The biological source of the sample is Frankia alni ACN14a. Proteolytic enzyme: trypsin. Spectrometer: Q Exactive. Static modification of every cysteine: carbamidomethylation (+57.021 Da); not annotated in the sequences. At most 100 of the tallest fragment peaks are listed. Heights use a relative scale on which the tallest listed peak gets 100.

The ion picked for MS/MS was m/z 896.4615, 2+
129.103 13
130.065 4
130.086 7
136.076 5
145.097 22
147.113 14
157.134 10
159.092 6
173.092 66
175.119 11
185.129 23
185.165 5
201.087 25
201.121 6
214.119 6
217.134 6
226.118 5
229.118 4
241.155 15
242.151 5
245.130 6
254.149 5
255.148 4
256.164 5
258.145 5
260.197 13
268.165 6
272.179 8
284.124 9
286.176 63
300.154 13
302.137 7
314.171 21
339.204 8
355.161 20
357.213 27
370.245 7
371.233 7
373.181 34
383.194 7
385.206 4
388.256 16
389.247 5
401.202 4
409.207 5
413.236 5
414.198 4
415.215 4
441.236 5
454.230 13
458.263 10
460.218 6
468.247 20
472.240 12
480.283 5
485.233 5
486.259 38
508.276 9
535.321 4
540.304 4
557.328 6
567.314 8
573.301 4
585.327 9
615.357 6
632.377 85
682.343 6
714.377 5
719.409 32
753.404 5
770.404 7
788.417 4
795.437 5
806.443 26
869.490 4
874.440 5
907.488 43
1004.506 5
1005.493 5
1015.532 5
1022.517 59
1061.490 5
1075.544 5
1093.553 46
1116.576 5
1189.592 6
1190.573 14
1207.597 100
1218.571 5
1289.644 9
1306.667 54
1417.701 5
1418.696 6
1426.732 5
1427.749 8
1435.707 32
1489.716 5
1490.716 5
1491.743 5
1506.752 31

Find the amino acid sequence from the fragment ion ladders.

Since the precursor at m/z 896.4615 has charge 2+, its neutral mass is 1790.908 Da.

For the y series, read from the C-terminus and start from water plus a proton (19.018):
y1 147.113: +128.095 = K
y2 260.197: +113.084 = L/I
y3 388.256: +128.059 = Q
y4 535.321: +147.065 = F
y5 632.377: +97.056 = P
y6 719.409: +87.032 = S
y7 806.443: +87.034 = S
y8 907.488: +101.045 = T
y9 1022.517: +115.029 = D
y10 1093.553: +71.036 = A
y11 1207.597: +114.044 = N
y12 1306.667: +99.070 = V
y13 1435.707: +129.040 = E
y14 1506.752: +71.045 = A
Gap between the last y ion and the whole peptide (MH+): 285.16 = possibly V + W (order not shown)

With a proton (1.007) as the starting point, the b ladder from the N-terminus reads:
b2 173.092: +172.085 = possibly A + T (order not shown)
b3 286.176: +113.084 = L/I
b4 357.213: +71.037 = A
b5 486.259: +129.046 = E
b6 585.327: +99.068 = V
b8 770.404: +185.077 = possibly A + N, or G + Q (order not shown)

Partial sequence: <gap 172.085>LAEVNADTSSPFQLK. L = Leu or Ile.

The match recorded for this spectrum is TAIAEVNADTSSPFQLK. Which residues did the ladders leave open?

- TA: calculated 172.085, observed 172.085
Total: 1790.905 Da calculated, 1790.908 Da from the precursor.

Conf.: near certain, 99%
Explained peaks:
  147.113 y1+
  260.197 y2+
  388.256 y3+
  535.321 y4+
  632.377 y5+
  719.409 y6+
  806.443 y7+
  907.488 y8+
  1022.517 y9+
  1093.553 y10+
  1207.597 y11+
  1306.667 y12+
  1435.707 y13+
  1506.752 y14+
  173.092 b2+
  286.176 b3+
  357.213 b4+
  486.259 b5+
  585.327 b6+
  770.404 b8+
  129.103 y1-H2O+
  130.086 y1-NH3+
  370.245 y3-H2O+
  371.233 y3-NH3+
  615.357 y5-NH3+
  1004.506 y9-H2O+
  1005.493 y9-NH3+
  1075.544 y10-H2O+
  1189.592 y11-H2O+
  1190.573 y11-NH3+
  1289.644 y12-NH3+
  1417.701 y13-H2O+
  1489.716 y14-NH3+
  268.165 b3-H2O+
  339.204 b4-H2O+
  468.247 b5-H2O+
  567.314 b6-H2O+
  682.343 b7-NH3+
  145.097 a2+
  458.263 a5+
  557.328 a6+
  157.134 int AI-CO
  185.129 int AI
  201.087 int AE
  214.119 int VN
  217.134 int PF-CO
  229.118 int EV
  242.151 int QL
  245.130 int PF
  256.164 int AIA
  300.154 int AEV
  314.171 int IAE
  385.206 int AIAE
  413.236 int IAEV
  414.198 int AEVN
  460.218 int SPFQ
  1418.696 y13-H2O+ iso1
  1490.716 y14-NH3+ iso1